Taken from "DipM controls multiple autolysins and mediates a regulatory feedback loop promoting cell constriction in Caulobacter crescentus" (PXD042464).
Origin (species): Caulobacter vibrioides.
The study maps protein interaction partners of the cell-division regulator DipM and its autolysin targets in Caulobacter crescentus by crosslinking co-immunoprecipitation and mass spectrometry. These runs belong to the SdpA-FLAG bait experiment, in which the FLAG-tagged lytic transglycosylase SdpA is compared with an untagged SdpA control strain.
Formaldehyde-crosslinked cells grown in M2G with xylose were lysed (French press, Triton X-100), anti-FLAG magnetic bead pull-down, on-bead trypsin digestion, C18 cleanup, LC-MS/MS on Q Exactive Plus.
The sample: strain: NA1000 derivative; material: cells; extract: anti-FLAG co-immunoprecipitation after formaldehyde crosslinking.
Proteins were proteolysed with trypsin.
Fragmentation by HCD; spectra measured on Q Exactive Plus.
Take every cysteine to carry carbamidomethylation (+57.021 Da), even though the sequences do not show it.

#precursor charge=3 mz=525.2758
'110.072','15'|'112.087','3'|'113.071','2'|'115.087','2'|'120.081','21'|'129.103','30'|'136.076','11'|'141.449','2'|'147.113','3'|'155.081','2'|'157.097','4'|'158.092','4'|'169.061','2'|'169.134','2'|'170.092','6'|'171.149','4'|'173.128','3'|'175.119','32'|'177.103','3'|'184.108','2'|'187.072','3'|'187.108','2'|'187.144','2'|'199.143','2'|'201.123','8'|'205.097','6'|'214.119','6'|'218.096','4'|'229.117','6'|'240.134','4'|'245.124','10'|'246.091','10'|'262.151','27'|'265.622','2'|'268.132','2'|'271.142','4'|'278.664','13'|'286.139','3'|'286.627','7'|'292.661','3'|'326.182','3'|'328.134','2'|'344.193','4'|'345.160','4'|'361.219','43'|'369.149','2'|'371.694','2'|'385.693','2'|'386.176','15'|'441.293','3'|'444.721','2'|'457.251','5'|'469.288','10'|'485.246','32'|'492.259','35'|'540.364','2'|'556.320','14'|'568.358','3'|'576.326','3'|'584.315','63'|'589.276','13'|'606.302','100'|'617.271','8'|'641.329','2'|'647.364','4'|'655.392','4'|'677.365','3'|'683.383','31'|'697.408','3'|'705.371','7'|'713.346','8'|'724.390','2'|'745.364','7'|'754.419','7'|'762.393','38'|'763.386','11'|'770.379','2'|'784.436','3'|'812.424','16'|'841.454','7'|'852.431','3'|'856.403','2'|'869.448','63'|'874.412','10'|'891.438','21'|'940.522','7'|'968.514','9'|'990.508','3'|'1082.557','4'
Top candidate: DNRVVVEGVNMVSR (confident)
PTMs: none
Molecular formula: C64H112N22O22S
Calculated mass: 1572.8042 Da
Error: +0.9 ppm
Cleavages seen: 11 of 13
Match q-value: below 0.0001
Taxon: Caulobacter vibrioides
Neutral mass: 1572.806 Da
Labelled peaks: 606.302 -> y5 | 584.315 -> b5 | 869.448 -> b8 | 361.219 -> y3 | 762.393 -> y7 | 492.259 -> y4 | 175.119 -> y1 | 485.246 -> b4 | 683.383 -> b6 | 129.103 -> internal GV-CO | 262.151 -> y2 | 891.438 -> y8 | 812.424 -> b7 | 386.176 -> b3 | 556.320 -> a5 | 589.276 -> y5-NH3 | 246.091 -> internal NM | 874.412 -> y8-NH3 | 245.124 -> y2-NH3 | 469.288 -> internal NRVV | 968.514 -> b9 | 201.123 -> internal VE-CO | 745.364 -> y7-NH3 | 705.371 -> y6 | 940.522 -> a9 | 841.454 -> a8 | 214.119 -> internal VN | 229.117 -> internal VE | 457.251 -> a4 | 157.097 -> internal GV | 345.160 -> internal VNM | 158.092 -> y1-NH3 | 218.096 -> internal NM-CO | 344.193 -> y3-NH3 | 171.149 -> internal VV-CO | 655.392 -> a6 | 1082.557 -> b10 | 271.142 -> internal GVN | 784.436 -> a7 | 990.508 -> y9 | 292.661 -> b5++ | 187.072 -> internal EG | 286.139 -> internal VEG | 112.087 -> R-NH3 immonium | 169.061 -> internal EG-H2O | 199.143 -> internal VV | 369.149 -> b3-NH3 | 187.108 -> internal VS